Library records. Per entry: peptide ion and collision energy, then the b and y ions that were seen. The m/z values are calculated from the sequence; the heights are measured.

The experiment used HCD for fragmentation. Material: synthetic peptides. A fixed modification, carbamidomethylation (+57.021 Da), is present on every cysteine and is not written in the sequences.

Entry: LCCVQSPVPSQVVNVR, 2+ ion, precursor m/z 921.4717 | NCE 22
-----
[175.119]=153 [y(1)]
[274.122]=96 [b(2)]
[274.187]=57 [y(2)]
[388.230]=183 [y(3)]
[434.153]=193 [b(3)]
[449.759]=3 [y(8)++]
[487.299]=123 [y(4)]
[533.221]=223 [b(4)]
[547.819]=8 [y(10)++]
[586.367]=73 [y(5)]
[591.336]=7 [y(11)++]
[655.365]=12 [y(12)++]
[661.280]=250 [b(5)]
[704.899]=4 [y(13)++]
[714.426]=36 [y(6)]
[748.312]=332 [b(6)]
[784.914]=105 [y(14)++]
[801.458]=26 [y(7)]
[845.364]=23 [b(7)]
[864.930]=31 [y(15)++]
[898.510]=1000 [y(8)]
[944.433]=441 [b(8)]
[997.579]=26 [y(9)]
[1041.486]=7 [b(9)]
[1094.632]=712 [y(10)]
[1128.518]=16 [b(10)]
[1181.664]=428 [y(11)]
[1256.576]=24 [b(11)]
[1309.722]=219 [y(12)]
[1355.645]=39 [b(12)]
[1408.791]=58 [y(13)]
[1454.713]=39 [b(13)]
[1568.821]=43 [y(14)]
[1667.824]=34 [b(15)]
-----

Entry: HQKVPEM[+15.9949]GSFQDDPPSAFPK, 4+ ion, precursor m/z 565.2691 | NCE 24
-----
[147.113]=182 [y(1)]
[244.166]=75 [y(2)]
[266.125]=41 [b(2)]
[323.682]=62 [y(6)++]
[337.496]=18 [b(9)+++]
[372.208]=1000 [y(7)++]
[391.234]=19 [y(3)]
[429.205]=38 [b(11)+++]
[429.721]=29 [y(8)++]
[462.224]=30 [b(8)++]
[467.547]=27 [b(12)+++]
[493.288]=54 [b(4)]
[505.740]=161 [b(9)++]
[505.889]=17 [b(13)+++]
[538.240]=92 [b(14)+++]
[549.303]=69 [y(5)]
[579.274]=428 [b(10)++]
[643.303]=231 [b(11)++]
[646.356]=574 [y(6)]
[700.817]=153 [b(12)++]
[743.409]=431 [y(7)]
[758.330]=693 [b(13)++]
[858.436]=33 [y(8)]
[973.463]=36 [y(9)]
-----

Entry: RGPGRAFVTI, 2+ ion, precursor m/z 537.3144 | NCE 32
-----
[132.102]=309 [y(1)]
[214.130]=139 [b(2)]
[233.150]=950 [y(2)]
[262.656]=272 [b(5)++]
[298.175]=170 [b(6)++]
[371.709]=233 [b(7)++]
[421.243]=325 [b(8)++]
[430.753]=114 [y(8)++]
[459.264]=103 [y(9)++]
[471.767]=566 [b(9)++]
[550.324]=87 [y(5)]
[742.411]=65 [b(7)]
[860.499]=335 [y(8)]
[917.520]=1000 [y(9)]
-----

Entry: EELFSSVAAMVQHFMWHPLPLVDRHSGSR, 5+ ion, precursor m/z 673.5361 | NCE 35
-----
[175.119]=224 [y(1)]
[259.092]=559 [b(2)]
[350.186]=223 [y(6)++]
[372.177]=92 [b(3)]
[375.204]=35 [y(10)+++]
[406.204]=26 [y(4)]
[457.234]=59 [y(8)++]
[490.936]=30 [y(13)+++]
[513.776]=33 [y(9)++]
[543.263]=131 [y(5)]
[562.302]=504 [y(10)++]
[618.844]=69 [y(11)++]
[645.665]=27 [y(16)+++]
[667.370]=1000 [y(12)++]
[691.351]=111 [y(17)+++]
[699.365]=168 [y(6)]
[734.038]=46 [y(18)+++]
[735.900]=331 [y(13)++]
[767.060]=75 [y(19)+++]
[810.741]=66 [y(20)+++]
[828.940]=192 [y(14)++]
[834.420]=85 [y(21)+++]
[858.099]=75 [y(22)+++]
[894.460]=232 [y(15)++]
[967.994]=276 [y(16)++]
[1036.523]=151 [y(17)++]
[1100.553]=68 [y(18)++]
[1150.087]=39 [y(19)++]
-----

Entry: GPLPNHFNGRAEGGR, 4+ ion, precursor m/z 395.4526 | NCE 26
-----
[155.081]=268 [b(2)]
[175.119]=38 [y(1)]
[245.124]=6 [y(5)++]
[268.166]=31 [b(3)]
[289.162]=22 [y(3)]
[351.686]=21 [y(7)++]
[367.516]=102 [y(10)+++]
[405.531]=137 [y(11)+++]
[408.707]=98 [y(8)++]
[418.204]=19 [y(4)]
[437.882]=1000 [y(12)+++]
[475.576]=316 [y(13)+++]
[482.241]=277 [y(9)++]
[489.242]=38 [y(5)]
[550.771]=334 [y(10)++]
[607.792]=212 [y(11)++]
[656.319]=85 [y(12)++]
-----

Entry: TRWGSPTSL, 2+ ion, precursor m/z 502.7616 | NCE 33
-----
[132.102]=587 [y(1)]
[219.134]=707 [y(2)]
[258.156]=100 [b(2)]
[294.648]=41 [b(5)++]
[343.174]=154 [b(6)++]
[393.698]=64 [b(7)++]
[417.234]=116 [y(4)]
[437.214]=38 [b(8)++]
[444.235]=28 [b(3)]
[501.257]=82 [b(4)]
[561.288]=48 [y(6)]
[588.289]=1000 [b(5)]
[685.342]=25 [b(6)]
[786.389]=639 [b(7)]
[873.421]=302 [b(8)]
-----

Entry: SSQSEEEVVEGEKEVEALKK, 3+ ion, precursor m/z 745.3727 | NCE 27
-----
[147.113]=65 [y(1)]
[175.071]=174 [b(2)]
[275.208]=39 [y(2)]
[303.130]=58 [b(3)]
[390.162]=76 [b(4)]
[459.329]=24 [y(4)]
[565.824]=47 [y(10)++]
[630.346]=114 [y(11)++]
[648.247]=34 [b(6)]
[679.880]=190 [y(12)++]
[729.414]=109 [y(13)++]
[793.935]=161 [y(14)++]
[858.457]=272 [y(15)++]
[922.978]=277 [y(16)++]
[966.494]=1000 [y(17)++]
[1030.523]=219 [y(18)++]
[1130.642]=33 [y(10)]
[1259.684]=31 [y(11)]
[1358.753]=43 [y(12)]
-----

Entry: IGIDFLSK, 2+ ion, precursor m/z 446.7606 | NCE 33
-----
[147.113]=100 [y(1)]
[171.113]=173 [b(2)]
[234.145]=264 [y(2)]
[347.229]=160 [y(3)]
[399.224]=25 [b(4)]
[494.297]=183 [y(4)]
[546.292]=81 [b(5)]
[609.324]=277 [y(5)]
[722.408]=169 [y(6)]
[779.430]=1000 [y(7)]
-----

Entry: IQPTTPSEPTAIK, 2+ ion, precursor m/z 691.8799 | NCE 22
-----
[147.113]=6 [y(1)]
[242.150]=464 [b(2)]
[260.197]=2 [y(2)]
[339.203]=3 [b(3)]
[421.735]=4 [y(8)++]
[440.250]=8 [b(4)]
[472.258]=11 [y(9)++]
[529.334]=11 [y(5)]
[541.298]=24 [b(5)]
[571.309]=1000 [y(11)++]
[635.338]=28 [y(12)++]
[842.462]=104 [y(8)]
[854.425]=3 [b(8)]
[943.509]=35 [y(9)]
[1044.557]=16 [y(10)]
[1141.610]=596 [y(11)]
[1236.647]=3 [b(12)]
-----

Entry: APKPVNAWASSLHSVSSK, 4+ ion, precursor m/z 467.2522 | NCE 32
-----
[147.113]=221 [y(1)]
[169.097]=116 [b(2)]
[234.145]=137 [y(2)]
[297.192]=114 [b(3)]
[304.182]=104 [b(6)++]
[311.166]=145 [y(9)+++]
[321.177]=227 [y(3)]
[322.672]=228 [y(6)++]
[339.700]=42 [b(7)++]
[379.214]=99 [y(7)++]
[396.872]=22 [y(11)+++]
[420.245]=119 [y(4)]
[422.730]=242 [y(8)++]
[432.740]=24 [b(8)++]
[466.246]=605 [y(9)++]
[468.259]=62 [b(9)++]
[493.313]=102 [b(5)]
[501.764]=1000 [y(10)++]
[507.277]=458 [y(5)]
[523.939]=24 [y(15)+++]
[566.637]=40 [y(16)+++]
[594.804]=172 [y(11)++]
[607.356]=343 [b(6)]
[630.323]=66 [y(12)++]
[644.336]=505 [y(6)]
[678.393]=441 [b(7)]
[680.362]=21 [b(13)++]
[687.344]=38 [y(13)++]
[736.878]=19 [y(14)++]
[757.420]=145 [y(7)]
[785.405]=122 [y(15)++]
[844.452]=183 [y(8)]
[864.473]=18 [b(8)]
[931.484]=287 [y(9)]
[1002.521]=227 [y(10)]
[1188.601]=40 [y(11)]
[1373.681]=21 [y(13)]
-----

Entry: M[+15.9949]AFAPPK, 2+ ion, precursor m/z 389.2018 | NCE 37
-----
[147.113]=147 [y(1)]
[219.080]=145 [b(2)]
[244.166]=681 [y(2)]
[341.218]=1000 [y(3)]
[366.148]=122 [b(3)]
[412.255]=126 [y(4)]
[437.185]=32 [b(4)]
[559.324]=14 [y(5)]
[630.361]=10 [y(6)]
-----

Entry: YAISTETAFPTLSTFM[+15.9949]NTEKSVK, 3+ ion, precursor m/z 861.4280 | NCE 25
-----
[147.113]=69 [y(1)]
[235.108]=1000 [b(2)]
[333.213]=45 [y(3)]
[348.192]=266 [b(3)]
[435.224]=149 [b(4)]
[700.858]=45 [y(12)++]
[766.362]=76 [b(7)]
[799.908]=440 [y(14)++]
[837.399]=44 [b(8)]
[873.443]=382 [y(15)++]
[908.961]=282 [y(16)++]
[959.485]=398 [y(17)++]
[1024.006]=266 [y(18)++]
[1074.530]=365 [y(19)++]
[1118.046]=717 [y(20)++]
[1174.588]=176 [y(21)++]
[1287.625]=79 [y(11)]
[1598.809]=139 [y(14)]
-----